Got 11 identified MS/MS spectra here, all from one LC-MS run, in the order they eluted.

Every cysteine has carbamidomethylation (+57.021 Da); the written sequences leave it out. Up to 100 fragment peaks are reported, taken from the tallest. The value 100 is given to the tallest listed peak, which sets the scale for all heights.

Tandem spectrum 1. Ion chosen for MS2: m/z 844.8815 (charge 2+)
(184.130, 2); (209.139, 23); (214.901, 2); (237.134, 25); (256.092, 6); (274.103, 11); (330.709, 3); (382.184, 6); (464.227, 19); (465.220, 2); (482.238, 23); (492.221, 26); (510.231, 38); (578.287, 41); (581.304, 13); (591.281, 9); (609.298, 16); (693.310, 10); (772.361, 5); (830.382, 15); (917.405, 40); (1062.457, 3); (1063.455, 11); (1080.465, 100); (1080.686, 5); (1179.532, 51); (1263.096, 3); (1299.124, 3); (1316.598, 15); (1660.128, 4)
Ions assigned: y(5) 578.287 | y(6) 693.310 | y(7) 830.382 | y(8) 917.405 | y(9) 1080.465 | y(10) 1179.532 | y(11) 1316.598 | b(3) 274.103 | b(5) 510.231 | b(6) 609.298 | b(7) 772.361 | y(9)-H2O 1062.457 | y(9)-NH3 1063.455 | b(3)-H2O 256.092 | b(5)-H2O 492.221 | b(6)-H2O 591.281 | a(5) 482.238 | a(6) 581.304 | internal-VH-CO 209.139 | internal-VH 237.134
Possible sequences:
#1 EGSVHVYSHDSQTSR | 99%
PTMs: none
Molecular formula: C69H105N23O27
Precursor neutral mass: 1687.748 Da

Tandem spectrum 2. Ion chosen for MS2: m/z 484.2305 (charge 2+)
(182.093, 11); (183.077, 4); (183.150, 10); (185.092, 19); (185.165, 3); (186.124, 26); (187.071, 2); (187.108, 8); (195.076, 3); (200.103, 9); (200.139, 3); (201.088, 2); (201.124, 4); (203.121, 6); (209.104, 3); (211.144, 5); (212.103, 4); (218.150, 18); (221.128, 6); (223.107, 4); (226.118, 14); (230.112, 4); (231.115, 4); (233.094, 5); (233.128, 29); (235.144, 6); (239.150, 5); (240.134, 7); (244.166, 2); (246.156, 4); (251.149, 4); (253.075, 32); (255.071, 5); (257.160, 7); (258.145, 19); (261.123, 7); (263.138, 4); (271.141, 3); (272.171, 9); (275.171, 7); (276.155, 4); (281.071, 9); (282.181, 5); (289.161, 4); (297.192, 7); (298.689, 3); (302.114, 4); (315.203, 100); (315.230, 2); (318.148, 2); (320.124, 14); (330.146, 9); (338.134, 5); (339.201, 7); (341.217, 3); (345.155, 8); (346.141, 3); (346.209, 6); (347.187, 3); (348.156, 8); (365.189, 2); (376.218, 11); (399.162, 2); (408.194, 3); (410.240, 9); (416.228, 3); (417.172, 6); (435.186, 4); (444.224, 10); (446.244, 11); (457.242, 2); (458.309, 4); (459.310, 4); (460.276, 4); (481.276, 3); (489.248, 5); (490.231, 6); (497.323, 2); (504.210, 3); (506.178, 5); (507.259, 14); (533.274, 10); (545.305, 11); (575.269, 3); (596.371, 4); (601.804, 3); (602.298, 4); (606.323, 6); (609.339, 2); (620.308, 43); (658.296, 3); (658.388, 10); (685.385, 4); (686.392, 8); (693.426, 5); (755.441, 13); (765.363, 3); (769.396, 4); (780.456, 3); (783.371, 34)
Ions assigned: y(2) 218.150 | y(3) 315.203 | y(4) 446.244 | y(5) 533.274 | y(6) 620.308 | y(7) 783.371 | b(2) 185.092 | b(3) 348.156 | b(4) 435.186 | y(2)-H2O 200.139 | y(2)-NH3 201.124 | y(3)-H2O 297.192 | y(6)-H2O 602.298 | y(7)-H2O 765.363 | b(3)-H2O 330.146 | b(4)-H2O 417.172 | b(5)-H2O 504.210 | internal-YSS-H2O 320.124 | internal-YSS 338.134
Possible sequences:
#1 SPYSSMPAK | 99%
PTMs: none
Molecular formula: C42H66N10O14S
Precursor neutral mass: 966.446 Da

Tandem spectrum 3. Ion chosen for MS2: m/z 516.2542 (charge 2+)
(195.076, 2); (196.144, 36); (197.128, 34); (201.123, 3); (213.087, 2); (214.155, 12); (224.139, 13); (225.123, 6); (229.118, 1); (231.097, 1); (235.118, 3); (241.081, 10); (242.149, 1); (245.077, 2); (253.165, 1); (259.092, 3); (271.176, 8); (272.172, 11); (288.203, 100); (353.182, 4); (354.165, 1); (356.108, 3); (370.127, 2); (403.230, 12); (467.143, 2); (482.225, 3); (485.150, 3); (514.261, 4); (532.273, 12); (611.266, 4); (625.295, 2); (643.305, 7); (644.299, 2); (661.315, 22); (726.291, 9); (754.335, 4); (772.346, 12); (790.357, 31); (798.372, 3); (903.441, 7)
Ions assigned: y(2) 288.203 | y(3) 403.230 | y(4) 532.273 | y(5) 661.315 | y(6) 790.357 | y(7) 903.441 | b(2) 242.149 | y(2)-NH3 271.176 | y(4)-H2O 514.261 | y(5)-H2O 643.305 | y(6)-H2O 772.346 | b(2)-H2O 224.139 | b(2)-NH3 225.123 | b(3)-H2O 353.182 | b(3)-NH3 354.165 | b(4)-H2O 482.225 | b(5)-H2O 611.266 | b(6)-H2O 726.291 | a(2) 214.155 | internal-DL-CO 201.123 | internal-DL 229.118 | internal-EE-CO 231.097 | internal-EE-H2O 241.081 | internal-ED 245.077 | internal-EE 259.092
Possible sequences:
#1 QLEEEDLR | 99%
PTMs: none
Molecular formula: C42H70N12O18
Precursor neutral mass: 1030.494 Da

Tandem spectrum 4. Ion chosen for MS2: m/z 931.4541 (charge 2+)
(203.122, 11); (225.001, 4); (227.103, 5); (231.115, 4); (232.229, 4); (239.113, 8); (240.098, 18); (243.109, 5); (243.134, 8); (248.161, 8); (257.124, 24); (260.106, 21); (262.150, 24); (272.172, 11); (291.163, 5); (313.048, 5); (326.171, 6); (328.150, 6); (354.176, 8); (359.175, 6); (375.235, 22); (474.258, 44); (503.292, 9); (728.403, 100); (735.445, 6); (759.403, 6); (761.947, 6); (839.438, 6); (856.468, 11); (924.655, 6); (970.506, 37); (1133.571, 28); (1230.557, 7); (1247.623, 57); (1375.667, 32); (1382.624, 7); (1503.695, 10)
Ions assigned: y(2) 262.150 | y(3) 375.235 | y(4) 503.292 | y(6) 728.403 | y(7) 856.468 | y(8) 970.506 | y(9) 1133.571 | y(10) 1247.623 | y(11) 1375.667 | b(2) 231.115 | b(3) 359.175 | y(7)-NH3 839.438 | a(2) 203.122 | internal-QN 243.109 | internal-QQ 257.124 | internal-MQ 260.106 | internal-QPQ 354.176
Possible sequences:
#1 VMQQQNYNQPQQLSR | 99%
PTMs: none
Molecular formula: C77H124N26O26S
Precursor neutral mass: 1860.894 Da

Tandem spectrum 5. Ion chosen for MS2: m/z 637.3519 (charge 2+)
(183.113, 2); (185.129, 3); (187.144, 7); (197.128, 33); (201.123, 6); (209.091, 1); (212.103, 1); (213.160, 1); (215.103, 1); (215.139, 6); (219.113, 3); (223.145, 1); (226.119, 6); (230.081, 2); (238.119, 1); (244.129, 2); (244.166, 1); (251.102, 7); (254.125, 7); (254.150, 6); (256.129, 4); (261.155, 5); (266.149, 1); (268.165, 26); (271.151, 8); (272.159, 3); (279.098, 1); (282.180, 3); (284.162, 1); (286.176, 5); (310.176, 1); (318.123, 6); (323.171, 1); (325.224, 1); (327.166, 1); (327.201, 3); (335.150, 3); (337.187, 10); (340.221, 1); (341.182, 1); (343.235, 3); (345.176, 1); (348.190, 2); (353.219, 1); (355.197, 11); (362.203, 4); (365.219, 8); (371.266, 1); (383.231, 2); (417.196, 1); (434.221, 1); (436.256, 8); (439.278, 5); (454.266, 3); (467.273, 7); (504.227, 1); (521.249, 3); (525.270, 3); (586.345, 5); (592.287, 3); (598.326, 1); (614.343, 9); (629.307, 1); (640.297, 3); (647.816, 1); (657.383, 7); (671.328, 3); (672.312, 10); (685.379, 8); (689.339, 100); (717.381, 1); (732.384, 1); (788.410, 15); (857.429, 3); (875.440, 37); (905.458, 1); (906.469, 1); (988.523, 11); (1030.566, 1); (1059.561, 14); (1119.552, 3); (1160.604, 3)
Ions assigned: y(2) 335.150 | y(3) 434.221 | y(4) 521.249 | y(5) 592.287 | y(6) 689.339 | y(6)²⁺ 345.176 | y(7) 788.410 | y(8) 875.440 | y(9) 988.523 | y(10) 1059.561 | y(11) 1160.604 | b(2) 215.139 | b(3) 286.176 | y(2)-NH3 318.123 | y(4)-NH3 504.227 | y(6)-H2O 671.328 | y(6)-NH3 672.312 | y(8)-H2O 857.429 | b(2)-H2O 197.128 | b(3)-H2O 268.165 | a(2) 187.144 | internal-LS-H2O 183.113 | internal-AL 185.129 | internal-LS 201.123 | internal-PAS-H2O 238.119 | internal-ALS-H2O 254.150 | internal-PAS 256.129 | internal-SVP-H2O 266.149 | internal-ALS 272.159 | internal-SVP 284.162 | internal-SVPA 355.197
Possible sequences:
#1 LTALSVPASVCR | 99%
PTMs: only the fixed ones
Molecular formula: C54H96N16O17S
Precursor neutral mass: 1272.689 Da

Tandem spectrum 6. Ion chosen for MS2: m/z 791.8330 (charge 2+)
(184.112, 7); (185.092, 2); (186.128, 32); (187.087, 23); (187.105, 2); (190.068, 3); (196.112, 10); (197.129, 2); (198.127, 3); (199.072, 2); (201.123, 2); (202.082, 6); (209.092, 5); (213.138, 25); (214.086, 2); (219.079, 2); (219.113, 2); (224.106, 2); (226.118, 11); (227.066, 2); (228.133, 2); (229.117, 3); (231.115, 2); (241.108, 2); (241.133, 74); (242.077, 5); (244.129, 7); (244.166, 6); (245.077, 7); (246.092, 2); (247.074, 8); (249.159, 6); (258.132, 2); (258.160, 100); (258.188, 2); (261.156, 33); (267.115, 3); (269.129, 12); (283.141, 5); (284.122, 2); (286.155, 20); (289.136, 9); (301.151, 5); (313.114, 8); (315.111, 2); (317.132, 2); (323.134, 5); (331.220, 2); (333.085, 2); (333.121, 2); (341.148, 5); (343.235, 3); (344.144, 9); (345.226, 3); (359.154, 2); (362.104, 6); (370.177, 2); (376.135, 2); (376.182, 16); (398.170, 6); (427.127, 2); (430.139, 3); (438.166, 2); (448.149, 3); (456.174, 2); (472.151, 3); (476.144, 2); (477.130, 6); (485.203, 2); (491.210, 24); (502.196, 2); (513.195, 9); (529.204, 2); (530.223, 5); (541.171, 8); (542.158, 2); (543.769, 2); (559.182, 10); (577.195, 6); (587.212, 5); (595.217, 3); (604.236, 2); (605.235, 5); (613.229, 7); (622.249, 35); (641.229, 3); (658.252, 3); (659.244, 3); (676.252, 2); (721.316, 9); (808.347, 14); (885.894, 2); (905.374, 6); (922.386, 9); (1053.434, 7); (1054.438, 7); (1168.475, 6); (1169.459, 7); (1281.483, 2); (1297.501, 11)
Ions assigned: y(2) 261.156 | y(3) 376.182 | y(4) 491.210 | y(5) 622.249 | y(6) 721.316 | y(7) 808.347 | y(8) 922.386 | y(9) 1053.434 | y(11) 1297.501 | b(2) 286.155 | b(4) 530.223 | y(2)-NH3 244.129 | y(3)-NH3 359.154 | y(5)-H2O 604.236 | y(8)-NH3 905.374 | a(2) 258.160 | internal-NSV-H2O 283.141 | internal-NSV 301.151 | internal-MNS-H2O 315.111 | internal-MNS 333.121 | internal-VED 344.144 | internal-MDD 362.104 | internal-DMNS 448.149 | internal-MDDN 476.144 | y(9) M+1 1054.438
Possible sequences:
#1 WVEDMNSVMDDNK | 99%
PTMs: none
Molecular formula: C65H99N17O25S2
Precursor neutral mass: 1581.651 Da

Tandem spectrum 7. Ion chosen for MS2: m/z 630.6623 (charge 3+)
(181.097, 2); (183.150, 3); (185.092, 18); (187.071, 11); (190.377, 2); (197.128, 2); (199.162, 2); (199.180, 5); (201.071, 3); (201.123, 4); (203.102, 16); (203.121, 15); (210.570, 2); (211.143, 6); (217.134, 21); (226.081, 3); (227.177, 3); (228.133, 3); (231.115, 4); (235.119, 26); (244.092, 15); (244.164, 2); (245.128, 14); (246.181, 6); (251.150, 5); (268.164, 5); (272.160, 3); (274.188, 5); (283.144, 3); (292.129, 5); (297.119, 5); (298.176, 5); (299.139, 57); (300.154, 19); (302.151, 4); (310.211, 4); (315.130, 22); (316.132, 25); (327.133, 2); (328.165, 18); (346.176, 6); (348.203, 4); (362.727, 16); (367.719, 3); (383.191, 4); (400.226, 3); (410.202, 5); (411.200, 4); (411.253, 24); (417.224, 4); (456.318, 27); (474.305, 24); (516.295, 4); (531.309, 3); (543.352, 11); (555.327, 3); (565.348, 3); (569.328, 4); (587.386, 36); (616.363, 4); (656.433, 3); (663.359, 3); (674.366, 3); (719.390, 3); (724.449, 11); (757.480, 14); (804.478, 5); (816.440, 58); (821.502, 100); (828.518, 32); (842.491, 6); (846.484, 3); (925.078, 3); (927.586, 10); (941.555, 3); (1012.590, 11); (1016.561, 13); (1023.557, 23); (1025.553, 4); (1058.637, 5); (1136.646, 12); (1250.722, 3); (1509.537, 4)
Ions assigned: y(2) 274.188 | y(4) 474.305 | y(5) 587.386 | y(6) 724.449 | y(6)²⁺ 362.727 | y(7) 821.502 | y(7)²⁺ 411.253 | y(9) 1023.557 | y(10) 1136.646 | b(2) 327.133 | y(7)-NH3 804.478 | y(11)-H2O²⁺ 616.363 | a(2) 299.139 | internal-DAL 300.154 | internal-QDA 315.130 | internal-PHL 348.203
Possible sequences:
#1 YYQDALISDPHLSIVR | 99%
PTMs: none
Molecular formula: C86H132N22O26
Precursor neutral mass: 1888.965 Da

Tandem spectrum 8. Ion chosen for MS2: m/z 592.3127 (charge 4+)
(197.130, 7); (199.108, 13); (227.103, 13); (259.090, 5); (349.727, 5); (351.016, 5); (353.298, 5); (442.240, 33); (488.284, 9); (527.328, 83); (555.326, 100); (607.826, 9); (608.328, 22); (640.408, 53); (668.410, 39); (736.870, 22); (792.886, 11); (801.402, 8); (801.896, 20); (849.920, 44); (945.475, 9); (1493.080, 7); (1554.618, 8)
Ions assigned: y(4) 488.284 | y(8) 945.475 | y(10)²⁺ 607.826 | y(12)²⁺ 736.870 | y(13)²⁺ 801.402 | y(14)²⁺ 849.920 | b(4) 442.240 | b(5) 555.326 | b(6) 668.410 | y(13)-NH3²⁺ 792.886 | a(5) 527.328 | internal-PE-CO 199.108 | internal-PE 227.103
Possible sequences:
#1 RDLGLIPEEELRAEQEAIER | 90%
PTMs: none
Molecular formula: C100H168N30O36
Precursor neutral mass: 2365.222 Da

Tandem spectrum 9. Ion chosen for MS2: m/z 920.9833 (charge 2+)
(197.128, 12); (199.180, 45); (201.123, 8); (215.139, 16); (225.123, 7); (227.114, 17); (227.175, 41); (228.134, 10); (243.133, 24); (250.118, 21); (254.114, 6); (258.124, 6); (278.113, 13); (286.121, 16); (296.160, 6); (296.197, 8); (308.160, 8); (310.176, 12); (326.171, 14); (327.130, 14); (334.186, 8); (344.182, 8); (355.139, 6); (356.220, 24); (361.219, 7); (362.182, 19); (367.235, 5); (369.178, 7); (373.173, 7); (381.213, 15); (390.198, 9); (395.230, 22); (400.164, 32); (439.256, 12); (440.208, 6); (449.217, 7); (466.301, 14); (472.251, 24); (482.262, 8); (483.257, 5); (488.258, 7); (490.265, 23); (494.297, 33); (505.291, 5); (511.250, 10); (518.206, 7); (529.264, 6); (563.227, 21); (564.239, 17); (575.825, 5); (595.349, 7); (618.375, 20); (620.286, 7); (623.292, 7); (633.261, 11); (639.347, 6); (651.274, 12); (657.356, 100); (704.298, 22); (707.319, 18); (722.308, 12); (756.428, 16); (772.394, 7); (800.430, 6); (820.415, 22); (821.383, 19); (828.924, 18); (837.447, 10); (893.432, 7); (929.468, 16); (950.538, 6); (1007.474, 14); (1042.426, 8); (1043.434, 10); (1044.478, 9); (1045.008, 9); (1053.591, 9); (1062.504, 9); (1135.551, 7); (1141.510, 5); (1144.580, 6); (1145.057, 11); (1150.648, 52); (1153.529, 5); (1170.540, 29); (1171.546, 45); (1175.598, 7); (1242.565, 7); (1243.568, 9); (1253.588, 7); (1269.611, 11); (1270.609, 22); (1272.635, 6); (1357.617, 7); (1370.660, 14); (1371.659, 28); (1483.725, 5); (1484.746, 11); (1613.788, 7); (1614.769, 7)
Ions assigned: y(3) 390.198 | y(5) 620.286 | y(6) 707.319 | y(9) 1062.504 | y(10) 1175.598 | y(15)²⁺ 828.924 | y(3)-NH3 373.173 | b(4)-H2O 361.219
Possible sequences:
#1 AIPPSSILNQISTENEK | 90%
PTMs: none
Molecular formula: C79H133N21O29
Precursor neutral mass: 1839.952 Da

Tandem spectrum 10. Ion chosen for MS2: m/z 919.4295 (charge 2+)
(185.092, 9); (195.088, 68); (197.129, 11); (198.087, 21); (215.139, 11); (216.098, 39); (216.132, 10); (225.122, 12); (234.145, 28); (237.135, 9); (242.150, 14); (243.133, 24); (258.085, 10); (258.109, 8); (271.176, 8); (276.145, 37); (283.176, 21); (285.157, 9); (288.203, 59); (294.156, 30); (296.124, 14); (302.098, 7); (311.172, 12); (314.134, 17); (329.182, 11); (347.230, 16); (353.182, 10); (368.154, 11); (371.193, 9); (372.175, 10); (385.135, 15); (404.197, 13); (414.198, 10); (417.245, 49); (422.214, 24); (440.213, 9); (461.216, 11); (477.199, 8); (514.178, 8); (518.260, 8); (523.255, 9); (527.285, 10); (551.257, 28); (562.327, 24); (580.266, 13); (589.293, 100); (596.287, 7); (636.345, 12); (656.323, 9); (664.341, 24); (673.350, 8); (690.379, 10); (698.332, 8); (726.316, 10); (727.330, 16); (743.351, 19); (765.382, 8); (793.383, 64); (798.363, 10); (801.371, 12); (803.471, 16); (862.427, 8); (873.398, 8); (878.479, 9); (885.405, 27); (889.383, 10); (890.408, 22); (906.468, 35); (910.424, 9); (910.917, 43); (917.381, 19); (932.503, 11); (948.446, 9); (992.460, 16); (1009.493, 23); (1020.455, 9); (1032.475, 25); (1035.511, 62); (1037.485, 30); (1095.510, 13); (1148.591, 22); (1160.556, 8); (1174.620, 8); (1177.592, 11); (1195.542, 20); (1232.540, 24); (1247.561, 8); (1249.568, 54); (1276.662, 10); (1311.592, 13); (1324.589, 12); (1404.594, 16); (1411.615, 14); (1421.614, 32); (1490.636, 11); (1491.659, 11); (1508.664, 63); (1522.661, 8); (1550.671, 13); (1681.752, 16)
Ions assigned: y(2) 288.203 | y(3) 417.245 | y(5) 589.293 | y(7) 801.371 | y(8) 948.446 | y(9) 1095.510 | y(11) 1311.592 | y(14) 1681.752 | b(6) 743.351 | b(8) 1037.485 | b(10) 1249.568 | b(12) 1421.614 | b(13) 1550.671 | y(2)-NH3 271.176 | b(2)-NH3 237.135 | b(6)-NH3 726.316 | b(7)-NH3 873.398 | b(8)-NH3 1020.455 | b(10)-NH3 1232.540 | b(12)-NH3 1404.594 | a(8) 1009.493 | a(13) 1522.661 | p-H2O²⁺ 910.424 | p-NH3²⁺ 910.917 | internal-GDE 302.098 | internal-PDGD 385.135 | internal-PDGDE 514.178
Possible sequences:
#1 RPCLSEFFPDGDELR | 99%
PTMs: only the fixed ones
Molecular formula: C80H120N22O26S
Precursor neutral mass: 1836.844 Da

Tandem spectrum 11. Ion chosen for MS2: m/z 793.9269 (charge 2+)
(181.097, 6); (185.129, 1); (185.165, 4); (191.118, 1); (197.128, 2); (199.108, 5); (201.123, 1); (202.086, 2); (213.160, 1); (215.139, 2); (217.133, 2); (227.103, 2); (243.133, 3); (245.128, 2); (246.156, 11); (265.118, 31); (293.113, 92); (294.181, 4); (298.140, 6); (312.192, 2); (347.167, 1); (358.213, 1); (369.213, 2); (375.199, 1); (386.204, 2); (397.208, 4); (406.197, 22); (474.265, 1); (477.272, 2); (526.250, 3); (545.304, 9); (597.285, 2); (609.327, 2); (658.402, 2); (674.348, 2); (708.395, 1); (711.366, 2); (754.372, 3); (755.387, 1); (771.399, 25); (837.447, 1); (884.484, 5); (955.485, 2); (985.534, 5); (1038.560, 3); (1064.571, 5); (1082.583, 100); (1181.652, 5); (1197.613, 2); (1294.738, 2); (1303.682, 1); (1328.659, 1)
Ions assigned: y(2) 246.156 | y(3) 375.199 | y(4) 474.265 | y(5) 545.304 | y(6) 674.348 | y(7) 771.399 | y(7)²⁺ 386.204 | y(8) 884.484 | y(9) 985.534 | y(10) 1082.583 | y(11) 1181.652 | y(12) 1294.738 | b(2) 293.113 | b(3) 406.197 | y(7)-NH3 754.372 | y(10)-H2O 1064.571 | a(2) 265.118 | internal-PT-H2O 181.097 | internal-LV-CO 185.165 | internal-VP 197.128 | internal-PT 199.108 | internal-LV 213.160 | internal-TL 215.139 | internal-PE 227.103 | internal-EL 243.133 | internal-PTL-H2O 294.181 | internal-PEA 298.140 | internal-PTL 312.192 | internal-PEAV 397.208 | internal-PEAVE 526.250 | internal-PEAVEA 597.285 | internal-PTLPEA 609.327
Possible sequences:
#1 YELVPTLPEAVEAR | 99%
PTMs: none
Molecular formula: C72H115N17O23
Precursor neutral mass: 1585.839 Da

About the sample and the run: This one is from Leishmania mexicana MHOM/GT/2001/U1103. Sample details: strain: MHOM/GT/2001/U1103 Cas9 T7; material: flagellar skeletons (axonemes) of promastigotes; genotype: parental (Cas9 T7); extract: detergent- and salt-insoluble flagellar skeleton fraction. Proteins were proteolysed with trypsin. The measurements used Q Exactive as the mass spectrometer and HCD for fragmentation.